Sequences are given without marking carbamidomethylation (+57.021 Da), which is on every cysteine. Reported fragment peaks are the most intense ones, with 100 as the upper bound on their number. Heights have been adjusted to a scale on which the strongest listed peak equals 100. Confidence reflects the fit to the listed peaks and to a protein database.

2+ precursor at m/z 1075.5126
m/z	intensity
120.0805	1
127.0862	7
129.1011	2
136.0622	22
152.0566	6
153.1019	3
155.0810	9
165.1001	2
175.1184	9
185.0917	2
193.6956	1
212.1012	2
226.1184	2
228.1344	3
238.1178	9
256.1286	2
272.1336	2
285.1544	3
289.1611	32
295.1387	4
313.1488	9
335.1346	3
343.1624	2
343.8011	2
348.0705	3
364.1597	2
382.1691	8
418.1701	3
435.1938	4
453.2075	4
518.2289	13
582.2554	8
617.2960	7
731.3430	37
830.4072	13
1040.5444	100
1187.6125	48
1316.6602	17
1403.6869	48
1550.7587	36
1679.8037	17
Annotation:
* 175.1184 = y1
* 289.1611 = y2
* 518.2289 = y4
* 617.2960 = y5
* 731.3430 = y6
* 830.4072 = y7
* 1040.5444 = y9
* 1187.6125 = y10
* 1316.6602 = y11
* 1403.6869 = y12
* 1550.7587 = y13
* 1679.8037 = y14
* 155.0810 = b2
* 212.1012 = b3
* 313.1488 = b4
* 272.1336 = y2-NH3
* 295.1387 = b4-H2O
* 382.1691 = b5-H2O
* 453.2075 = b6-H2O
* 582.2554 = b7-H2O
* 127.0862 = a2
* 285.1544 = a4
* 238.1178 = internal PGT-H2O
* 256.1286 = internal PGT
* 343.1624 = internal PGTS
* 120.0805 = imm(F)
Proposed peptides:
#1 GPGTSAEFSEFPLVNVNDNR (almost certain)
Mods: none | Calculated monoisotopic mass: 2149.0076 Da | Bond coverage: 15 of 19 | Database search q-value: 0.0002 | Protein match: Zinc finger protein 148 (ZNF148, Q9UQR1) | Position in protein: 759-778 | Taxon: Homo sapiens

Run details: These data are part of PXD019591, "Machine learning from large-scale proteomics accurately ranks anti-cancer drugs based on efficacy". Species: Homo sapiens. Sample conditions: material: cancer cell line. Proteolysis was carried out with trypsin. Spectrometer: Q Exactive Plus.